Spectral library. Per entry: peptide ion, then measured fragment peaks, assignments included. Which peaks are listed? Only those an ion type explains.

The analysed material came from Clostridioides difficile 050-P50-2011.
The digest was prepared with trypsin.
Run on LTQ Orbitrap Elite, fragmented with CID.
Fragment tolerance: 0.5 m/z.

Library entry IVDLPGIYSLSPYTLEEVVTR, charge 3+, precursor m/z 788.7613
276.27 / 75 y2
328.31 / 80 b3
375.30 / 74 y3
441.32 / 68 b4
474.48 / 113 y4
527.43 / 111 b10-H2O++
577.45 / 67 b6-H2O
579.97 / 102 b11++
595.18 / 135 y10-H2O++
603.75 / 421 y10++
647.42 / 206 y11++
690.51 / 44 b7-H2O
708.55 / 308 b7
714.54 / 45 y6-H2O
732.44 / 177 y6
733.50 / 82 y6 isotope
747.48 / 178 y13++
808.31 / 100 b15-H2O++
829.17 / 999 y14++
845.66 / 108 y7
871.59 / 206 b8
872.47 / 59 b8 isotope
946.67 / 194 y8
947.78 / 77 y8 isotope
953.81 / 336 y17-H2O++
958.75 / 73 b9
962.86 / 959 y17++
995.86 / 512 b18++
1045.39 / 950 b19++
1067.72 / 125 y19-H2O++
1071.84 / 297 b10
1072.84 / 158 b10 isotope
1076.86 / 422 y19++
1095.66 / 204 b20++
1158.85 / 178 b11
1159.78 / 107 b11 isotope
1206.77 / 343 y10
1207.78 / 179 y10 isotope
1293.83 / 300 y11
1294.83 / 168 y11 isotope
Confidence: 99%

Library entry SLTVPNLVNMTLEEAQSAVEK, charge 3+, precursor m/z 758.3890
446.28 / 128 y4
661.37 / 136 y6
725.57 / 220 y13++ or b7
732.21 / 215 y7
861.45 / 181 y8
914.45 / 194 b17++
937.24 / 999 y17++
986.66 / 115 y18++
990.32 / 206 y9
999.67 / 138 b19++
Confidence: 90%